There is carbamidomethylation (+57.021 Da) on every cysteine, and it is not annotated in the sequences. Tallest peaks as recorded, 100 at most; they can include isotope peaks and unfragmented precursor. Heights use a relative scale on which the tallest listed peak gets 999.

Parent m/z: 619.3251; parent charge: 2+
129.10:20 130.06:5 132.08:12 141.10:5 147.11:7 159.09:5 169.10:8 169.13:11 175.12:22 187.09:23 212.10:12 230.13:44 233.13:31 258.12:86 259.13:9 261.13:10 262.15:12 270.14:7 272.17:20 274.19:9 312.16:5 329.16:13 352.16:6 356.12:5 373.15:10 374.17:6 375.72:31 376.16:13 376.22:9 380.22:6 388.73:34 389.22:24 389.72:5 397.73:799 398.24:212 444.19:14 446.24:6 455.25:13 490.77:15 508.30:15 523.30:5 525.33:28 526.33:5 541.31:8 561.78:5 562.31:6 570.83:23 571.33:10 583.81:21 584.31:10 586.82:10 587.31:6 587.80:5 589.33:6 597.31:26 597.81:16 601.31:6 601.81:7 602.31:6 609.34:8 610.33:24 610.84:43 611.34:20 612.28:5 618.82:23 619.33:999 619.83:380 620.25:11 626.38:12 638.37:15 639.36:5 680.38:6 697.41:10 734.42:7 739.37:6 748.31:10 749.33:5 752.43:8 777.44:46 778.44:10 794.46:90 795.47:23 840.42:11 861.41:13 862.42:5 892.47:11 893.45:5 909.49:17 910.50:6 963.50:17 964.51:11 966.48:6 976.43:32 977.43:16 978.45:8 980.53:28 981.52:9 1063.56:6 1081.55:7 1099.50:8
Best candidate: AWADPATPRPR - very strong, 99%
Mods: none
Calculated monoisotopic mass: 1236.6364 Da
Mass error: -0.6 ppm
Bonds covered: 8 of 10
Precursor neutral mass: 1236.636 Da
Residues the ladder does not order: A6-T7, P8-R9
Peak labels:
y1 175.12
y2 272.17
y4 525.33
y6 697.41
y7 794.46
y7++ 397.73
y8 909.49
y8++ 455.25
y9 980.53
y9++ 490.77
y10++ 583.81
b2 258.12
b3 329.16
b4 444.19
b9 966.48
y4-NH3 508.30
y5-NH3 609.34
y6-NH3 680.38
y7-NH3 777.44
y7-H2O++ 388.73
y7-NH3++ 389.22
y8-NH3 892.47
y8-H2O++ 446.24
y9-NH3 963.50
a2 230.13
p++ 619.33
int(PA-CO) 141.10
int(PA) 169.10
int(PAT) 270.14
int(WAD) 373.15
int(PATPR) 523.30
imm. W 159.09
b2 13C 259.13
y7-NH3++ 13C 389.72
y7++ 13C 398.24
y4 13C 526.33
y10++ 13C 584.31
p++ 13C 619.83
y7-NH3 13C 778.44
y7 13C 795.47
y8 13C 910.50
y9-NH3 13C 964.51
y9 13C 981.52

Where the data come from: The sample: run type: standard. Fragment ions were generated by HCD. Source: synthetic peptides.